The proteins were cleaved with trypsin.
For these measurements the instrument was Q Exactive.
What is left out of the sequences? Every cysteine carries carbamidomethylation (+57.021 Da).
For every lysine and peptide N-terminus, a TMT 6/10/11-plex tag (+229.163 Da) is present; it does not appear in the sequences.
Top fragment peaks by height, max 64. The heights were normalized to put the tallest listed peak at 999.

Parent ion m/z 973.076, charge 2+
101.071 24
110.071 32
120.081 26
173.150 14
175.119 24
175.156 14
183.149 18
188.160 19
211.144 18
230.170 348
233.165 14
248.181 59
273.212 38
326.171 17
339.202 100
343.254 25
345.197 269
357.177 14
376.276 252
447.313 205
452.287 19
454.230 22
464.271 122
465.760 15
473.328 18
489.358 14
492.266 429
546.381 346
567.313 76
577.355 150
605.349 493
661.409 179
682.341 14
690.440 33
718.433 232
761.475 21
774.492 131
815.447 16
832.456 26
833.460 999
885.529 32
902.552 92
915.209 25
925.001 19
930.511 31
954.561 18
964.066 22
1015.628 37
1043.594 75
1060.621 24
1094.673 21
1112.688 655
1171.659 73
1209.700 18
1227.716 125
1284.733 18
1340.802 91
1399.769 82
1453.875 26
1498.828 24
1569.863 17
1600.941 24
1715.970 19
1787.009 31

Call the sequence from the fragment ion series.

The precursor appears at m/z 973.076 with charge 2+; its neutral mass is 1944.137 Da.

y series, reading in from the C-terminus, initial value water plus a proton (19.018):
y1 376.276: +357.258 = K(+229.16)
y2 447.313: +71.037 = A
y3 546.381: +99.068 = V
y4 661.409: +115.028 = D
y5 774.492: +113.083 = L/I
y6 902.552: +128.060 = Q
y7 1015.628: +113.076 = L/I
y8 1112.688: +97.060 = P
y9 1227.716: +115.028 = D
y10 1340.802: +113.086 = L/I
y11 1453.875: +113.073 = L/I
y12 1600.941: +147.066 = F
From the final y ion to the full peptide (MH+): 344.20 = D with the terminal +229.16

b ladder (N-terminus first), start = proton (1.007):
b1 345.197: +344.190 = D with the terminal +229.16
b2 492.266: +147.069 = F
b3 605.349: +113.083 = L/I
b4 718.433: +113.084 = L/I
b5 833.460: +115.027 = D
b6 930.511: +97.051 = P
b7 1043.594: +113.083 = L/I
b8 1171.659: +128.065 = Q
b9 1284.733: +113.074 = L/I
b10 1399.769: +115.036 = D
b11 1498.828: +99.059 = V
b12 1569.863: +71.035 = A
Subtract the last b ion from the whole peptide (MH+, less water): 357.27 = K(+229.16)

The match is the peptide DFIIDPLQIDVAK. Its calculated mass is 1944.134 Da. The steps do not tell L from I, so the letters chosen there are not shown by the ladders.

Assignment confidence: high, 99%
Ion assignments: Imm-Q 101.071; Imm-F 120.081; internal PL-CO 183.149; internal PL 211.144; intact tag 230.170; internal IDP 326.171; internal PLQ 339.202; b1 345.197; internal QID 357.177; y1 376.276; y2 447.313; internal PLQI 452.287; internal DPLQ 454.230; a2 464.271; b2 492.266; y3 546.381; internal PLQID 567.313; a3 577.355; b3 605.349; y4 661.409; a4 690.440; b4 718.433; y5 774.492; b5-H2O 815.447; b5 833.460; y6-NH3 885.529; y6 902.552; b6 930.511; precursor-H2O(2+) 964.066; y7 1015.628; b7 1043.594; y8-H2O 1094.673; y8 1112.688; b8 1171.659; y9-H2O 1209.700; y9 1227.716; b9 1284.733; y10 1340.802; b10 1399.769; y11 1453.875; b11 1498.828; b12 1569.863; y12 1600.941